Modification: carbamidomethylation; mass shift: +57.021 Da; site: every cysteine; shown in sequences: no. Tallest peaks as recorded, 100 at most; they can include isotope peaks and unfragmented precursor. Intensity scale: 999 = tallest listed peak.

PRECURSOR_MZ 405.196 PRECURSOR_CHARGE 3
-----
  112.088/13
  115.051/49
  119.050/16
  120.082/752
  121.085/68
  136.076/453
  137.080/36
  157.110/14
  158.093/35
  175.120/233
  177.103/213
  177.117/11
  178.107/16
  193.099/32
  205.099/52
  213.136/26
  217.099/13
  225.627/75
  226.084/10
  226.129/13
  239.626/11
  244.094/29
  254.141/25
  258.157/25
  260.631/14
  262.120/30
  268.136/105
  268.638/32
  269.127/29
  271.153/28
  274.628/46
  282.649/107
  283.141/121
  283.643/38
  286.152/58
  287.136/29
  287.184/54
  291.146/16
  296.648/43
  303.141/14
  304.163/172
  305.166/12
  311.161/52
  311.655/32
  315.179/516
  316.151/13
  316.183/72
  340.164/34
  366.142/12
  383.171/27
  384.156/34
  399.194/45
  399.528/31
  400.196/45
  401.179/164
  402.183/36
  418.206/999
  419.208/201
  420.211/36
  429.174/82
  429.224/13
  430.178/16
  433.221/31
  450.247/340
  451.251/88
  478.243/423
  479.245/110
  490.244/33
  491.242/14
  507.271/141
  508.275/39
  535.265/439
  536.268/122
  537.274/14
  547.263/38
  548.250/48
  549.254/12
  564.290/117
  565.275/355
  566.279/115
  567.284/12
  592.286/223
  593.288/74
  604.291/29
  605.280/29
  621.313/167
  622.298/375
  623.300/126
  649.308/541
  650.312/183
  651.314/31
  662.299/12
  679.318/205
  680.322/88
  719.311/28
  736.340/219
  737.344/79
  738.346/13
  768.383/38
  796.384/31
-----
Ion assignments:
  112.09 imm(R-NH3)
  115.05 GG internal
  120.08 imm(F)
  121.09 imm(F) isotope
  136.08 imm(Y)
  137.08 imm(Y) isotope
  157.11 y1-H2O
  158.09 b3^2
  175.12 y1
  177.10 GF-CO internal
  178.11 GF-CO internal isotope
  205.10 GF internal
  226.08 NE-H2O internal
  239.63 b4^2
  244.09 NE internal
  258.16 b2
  262.12 FN internal
  268.14 b5^2
  268.64 b5^2 isotope
  274.63 y4-NH3^2
  283.14 y4^2
  283.64 y4^2 isotope
  286.15 y2-H2O
  287.14 y2-NH3
  287.18 a3
  296.65 b6^2
  303.14 y5-NH3^2
  304.16 y2
  305.17 y2 isotope
  311.66 y5^2
  315.18 b3
  316.15 b7-H2O^2
  316.18 b3 isotope
  340.16 y6^2
  399.19 p-H2O^3
  399.53 p-H2O^3 isotope
  400.20 y3-H2O
  401.18 y3-NH3
  402.18 y3-NH3 isotope
  418.21 y3
  419.21 y3 isotope
  420.21 y3 2nd isotope
  450.25 a4
  451.25 a4 isotope
  478.24 b4
  479.25 b4 isotope
  507.27 a5
  508.28 a5 isotope
  535.27 b5
  536.27 b5 isotope
  537.27 b5 2nd isotope
  547.26 y4-H2O
  548.25 y4-NH3
  549.25 y4-NH3 isotope
  564.29 a6
  565.28 y4
  566.28 y4 isotope
  567.28 y4 2nd isotope
  592.29 b6
  593.29 b6 isotope
  604.29 y5-H2O
  621.31 a7
  622.30 y5
  623.30 y5 isotope
  649.31 b7
  650.31 b7 isotope
  651.31 b7 2nd isotope
  662.30 y6-NH3
  679.32 y6
  680.32 y6 isotope
  719.31 y7-NH3
  736.34 y7
  737.34 y7 isotope
  738.35 y7 2nd isotope
  768.38 a8
  796.38 b8
Potential peptides:
1) RTGYGGGFNER - 99%
Elemental formula: C51H76N18O17
Calculated mass: 1212.5636 Da
Protein: Zinc finger Ran-binding domain-containing protein 2 (ZRANB2, O95218)
Position in protein: 99-109
Neutral mass: 1212.566 Da
Order not fixed by the main ion series: R1-T2

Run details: The sample was prepared from Homo sapiens. Fragmentation used: HCD.